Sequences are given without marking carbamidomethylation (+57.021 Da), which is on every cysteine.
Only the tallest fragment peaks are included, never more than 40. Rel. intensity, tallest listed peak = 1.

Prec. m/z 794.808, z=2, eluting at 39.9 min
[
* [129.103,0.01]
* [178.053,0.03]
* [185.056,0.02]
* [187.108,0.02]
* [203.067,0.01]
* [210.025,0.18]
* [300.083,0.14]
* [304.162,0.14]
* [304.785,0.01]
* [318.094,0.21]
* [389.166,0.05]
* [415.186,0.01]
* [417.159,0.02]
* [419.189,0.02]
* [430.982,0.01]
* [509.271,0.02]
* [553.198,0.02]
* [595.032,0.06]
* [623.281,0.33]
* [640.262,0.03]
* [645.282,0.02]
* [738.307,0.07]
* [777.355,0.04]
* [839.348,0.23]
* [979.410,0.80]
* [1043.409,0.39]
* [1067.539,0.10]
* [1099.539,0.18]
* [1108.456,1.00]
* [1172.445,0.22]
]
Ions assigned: y2 (304.162), y3 (419.189), y5 (623.281), y6 (738.307), y7 (839.348), y9 (1043.409), y10 (1172.445), b2 (203.067), b3 (318.094), b4 (417.159), y9-CH4SO (979.410), y10-CH4SO (1108.456), b2-H2O (185.056), b3-H2O (300.083), a4 (389.166)
Call: DSDVEGM(ox)TDGFDER
Probability: 99%
Modifications: oxidation on M7 | Formula: C62H93N17O30S | Backbone bonds with an ion: 9 of 13 | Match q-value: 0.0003 | Source protein: Nucleotide-diphospho-sugar transferase domain-containing protein (CHLRE_06g288500v5, A8J2E5) | Protein's organism: Chlamydomonas reinhardtii | Precursor neutral mass: 1587.601 Da | Stretches of unproven order: D1-S2, G6-M7, G10-F11, E13-R14

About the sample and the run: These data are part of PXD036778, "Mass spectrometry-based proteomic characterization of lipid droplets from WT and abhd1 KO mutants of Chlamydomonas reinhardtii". The sample is from Chlamydomonas reinhardtii. The protease used was trypsin. The mass spectrometer was Q Exactive HF.